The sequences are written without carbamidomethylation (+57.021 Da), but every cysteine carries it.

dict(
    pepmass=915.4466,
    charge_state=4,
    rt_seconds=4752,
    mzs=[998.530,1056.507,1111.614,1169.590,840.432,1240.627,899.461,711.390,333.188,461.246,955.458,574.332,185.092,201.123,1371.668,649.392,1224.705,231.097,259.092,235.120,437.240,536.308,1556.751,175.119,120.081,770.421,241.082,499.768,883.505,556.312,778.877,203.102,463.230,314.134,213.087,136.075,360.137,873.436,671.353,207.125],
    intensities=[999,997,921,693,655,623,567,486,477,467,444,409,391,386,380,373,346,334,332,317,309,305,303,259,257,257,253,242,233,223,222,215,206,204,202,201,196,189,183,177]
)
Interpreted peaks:
| m/z | ion |
|---|---|
| 175.12 | y1+ |
| 333.19 | y3+ |
| 461.25 | y4+ |
| 574.33 | y5+ |
| 711.39 | y6+ |
| 840.43 | y7+ |
| 955.46 | y8+ |
| 1056.51 | y9+ |
| 1169.59 | y10+ |
| 1240.63 | y11+ |
| 1371.67 | y12+ |
| 1556.75 | y15+ |
| 778.88 | y15++ |
| 463.23 | b4+ |
| 770.42 | b7+ |
| 899.46 | b8+ |
| 998.53 | b9+ |
| 499.77 | b9++ |
| 1111.61 | b10+ |
| 556.31 | b10++ |
| 1224.71 | b11+ |
| 201.12 | a2+ |
| 185.09 | int TT-H2O |
| 203.10 | int TT |
| 207.13 | int PH-CO |
| 213.09 | int TE-H2O |
| 231.10 | int TE |
| 235.12 | int PH |
| 241.08 | int EE-H2O |
| 259.09 | int EE |
| 360.14 | int TEE |
| 437.24 | int PPLE |
| 536.31 | int PPLEV |
| 649.39 | int PPLEVL |
| 671.35 | int PHPPLE |
Best match: DIPHPPLEVLITTEEETGMGGAMALTDEHLQGTR - 99%
Formula: C156H252N42O55S2 | Matched intensity: 93% | Backbone bonds with an ion: 18 of 33 | Protein's organism: Treponema denticola

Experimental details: Species of origin: Treponema denticola ATCC 35405. Digestion was done with trypsin. Instrument: Q Exactive.